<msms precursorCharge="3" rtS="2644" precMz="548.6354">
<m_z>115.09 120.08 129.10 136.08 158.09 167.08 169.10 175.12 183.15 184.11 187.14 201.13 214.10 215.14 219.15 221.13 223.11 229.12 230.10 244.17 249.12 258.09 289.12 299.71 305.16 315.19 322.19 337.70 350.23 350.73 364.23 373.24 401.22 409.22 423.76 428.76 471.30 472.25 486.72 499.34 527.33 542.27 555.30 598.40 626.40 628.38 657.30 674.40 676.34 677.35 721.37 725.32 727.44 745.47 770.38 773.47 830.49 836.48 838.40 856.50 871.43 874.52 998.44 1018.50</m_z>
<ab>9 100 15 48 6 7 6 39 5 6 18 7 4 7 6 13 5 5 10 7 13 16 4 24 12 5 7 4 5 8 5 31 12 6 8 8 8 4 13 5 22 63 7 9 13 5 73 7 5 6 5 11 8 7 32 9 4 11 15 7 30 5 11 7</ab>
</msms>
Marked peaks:
ion	m/z
y1+	175.12
y2+	322.19
y4+	542.27
y5+	657.30
y6+	770.38
y7+	871.43
y8+	1018.50
b4+	527.33
b5+	626.40
b6+	773.47
b7+	874.52
y1-NH3+	158.09
y2-NH3+	305.16
b7-H2O+	856.50
b7-H2O++	428.76
a4+	499.34
a5+	598.40
a6+	745.47
int TL-CO	187.14
int EV-CO	201.13
int TL	215.14
int FT-CO	221.13
int EV	229.12
int FT	249.12
imm(F)	120.08
imm(Y)	136.08
Peptide call: RKLEVFTLDGYFR
P(correct): 99%
Modified residues: none | Chemical formula: C77H118N20O20 | Theoretical neutral mass: 1642.8831 Da | Mass error: +0.8 ppm | Explained intensity: 63% | Bond coverage: 8 of 12 | Protein match: TIGR04551 family protein (MXAN_5931, Q1CZV5) | Organism: Myxococcus xanthus | Neutral mass: 1642.884 Da | Residues the ladder does not order: R1-E4, G10-Y11

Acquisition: The sample was sourced from Myxococcus xanthus DK 1622. Sample conditions: strain: DK1622 derivative. The enzyme used for digestion was trypsin. Data acquired on Q Exactive.